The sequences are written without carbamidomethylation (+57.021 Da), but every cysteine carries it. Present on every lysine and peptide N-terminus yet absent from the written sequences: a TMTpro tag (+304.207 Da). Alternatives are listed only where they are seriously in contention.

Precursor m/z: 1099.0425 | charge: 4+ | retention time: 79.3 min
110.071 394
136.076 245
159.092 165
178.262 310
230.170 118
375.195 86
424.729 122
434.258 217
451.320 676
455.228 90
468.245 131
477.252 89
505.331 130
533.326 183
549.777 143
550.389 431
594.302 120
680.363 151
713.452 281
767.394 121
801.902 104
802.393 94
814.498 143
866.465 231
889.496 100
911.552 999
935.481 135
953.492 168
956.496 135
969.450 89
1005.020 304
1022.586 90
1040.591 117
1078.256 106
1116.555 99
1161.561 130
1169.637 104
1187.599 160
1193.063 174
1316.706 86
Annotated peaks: y1 = 451.320; y2 = 550.389; y3 = 713.452; y4 = 814.498; y5 = 911.552; y6 = 1040.591; y7 = 1169.637; y8 = 1316.706; y13 2+ = 956.496; y14 2+ = 1005.020; b1 = 434.258; b2 = 533.326; b3 = 680.363; b4 = 767.394; b5 = 866.465; b6 = 953.492; b7 = 1116.555; b8 = 1187.599; b18 2+ = 1193.063; y6-H2O = 1022.586; b6-CH4SO = 889.496; b6-H2O = 935.481; a2 = 505.331; internal PPPY = 455.228; imm(H) = 110.071; imm(Y) = 136.076; imm(W) = 159.092
Likeliest peptide: EVM(+15.99)SVSYASTNLEWLHGCPPPYHTFEEPTYVK
Posterior probability: 99%
Elemental formula: C188[13C]14H296N42[15N]4O59S2
Precursor error: +0.9 ppm
Bonds covered: 18 of 31
Measured neutral mass: 4392.141 Da

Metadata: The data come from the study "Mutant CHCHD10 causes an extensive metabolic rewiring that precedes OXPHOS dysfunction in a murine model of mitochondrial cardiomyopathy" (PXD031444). Sampled organism(s): Mus musculus. Conditions of this sample: material: heart. Digestion was done with trypsin. The fragmentation method was HCD, and the measurements were made on Orbitrap Fusion Lumos.